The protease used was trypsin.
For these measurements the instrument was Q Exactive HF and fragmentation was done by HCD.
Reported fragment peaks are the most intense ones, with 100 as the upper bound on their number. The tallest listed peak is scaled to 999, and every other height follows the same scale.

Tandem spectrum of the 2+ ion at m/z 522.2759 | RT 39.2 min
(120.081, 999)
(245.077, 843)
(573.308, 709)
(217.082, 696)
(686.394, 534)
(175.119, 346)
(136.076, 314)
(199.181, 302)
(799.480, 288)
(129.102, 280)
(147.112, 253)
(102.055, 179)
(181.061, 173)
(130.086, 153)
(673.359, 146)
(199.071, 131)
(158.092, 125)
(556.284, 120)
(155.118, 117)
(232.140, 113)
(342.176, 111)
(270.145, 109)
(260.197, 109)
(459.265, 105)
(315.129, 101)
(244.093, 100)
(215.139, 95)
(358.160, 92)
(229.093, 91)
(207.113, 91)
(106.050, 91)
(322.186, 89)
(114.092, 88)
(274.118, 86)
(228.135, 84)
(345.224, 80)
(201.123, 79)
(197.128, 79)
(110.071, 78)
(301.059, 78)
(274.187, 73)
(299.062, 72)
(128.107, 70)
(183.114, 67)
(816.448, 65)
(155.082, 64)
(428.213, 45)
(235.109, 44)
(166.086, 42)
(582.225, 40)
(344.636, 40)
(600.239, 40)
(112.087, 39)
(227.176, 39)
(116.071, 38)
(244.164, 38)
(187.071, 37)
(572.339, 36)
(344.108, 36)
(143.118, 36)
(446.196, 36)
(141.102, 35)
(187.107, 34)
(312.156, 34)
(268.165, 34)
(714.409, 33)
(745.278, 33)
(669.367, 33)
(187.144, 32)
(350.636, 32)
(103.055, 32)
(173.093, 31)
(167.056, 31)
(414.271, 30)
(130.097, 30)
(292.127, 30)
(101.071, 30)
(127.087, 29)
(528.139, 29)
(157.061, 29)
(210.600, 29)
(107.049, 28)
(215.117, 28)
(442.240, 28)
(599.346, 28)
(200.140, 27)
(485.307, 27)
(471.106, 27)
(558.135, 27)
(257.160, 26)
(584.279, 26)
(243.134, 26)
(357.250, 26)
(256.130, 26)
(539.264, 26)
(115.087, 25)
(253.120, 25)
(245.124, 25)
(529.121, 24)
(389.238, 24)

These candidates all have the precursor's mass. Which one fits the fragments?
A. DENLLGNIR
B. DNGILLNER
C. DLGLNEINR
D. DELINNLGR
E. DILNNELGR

Option: D; peptide: DELINNLGR.

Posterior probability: 0.99
Explained peaks: 245.077 = b2, 573.308 = y5, 217.082 = a2, 686.394 = y6, 175.119 = y1, 799.480 = y7, 102.055 = E immonium, 158.092 = y1-NH3, 556.284 = y5-NH3, 232.140 = y2, 342.176 = int INN, 459.265 = y4, 358.160 = b3, 345.224 = y3, 112.087 = R-NH3 immonium, 669.367 = y6-NH3, 215.117 = y2-NH3, 442.240 = y4-NH3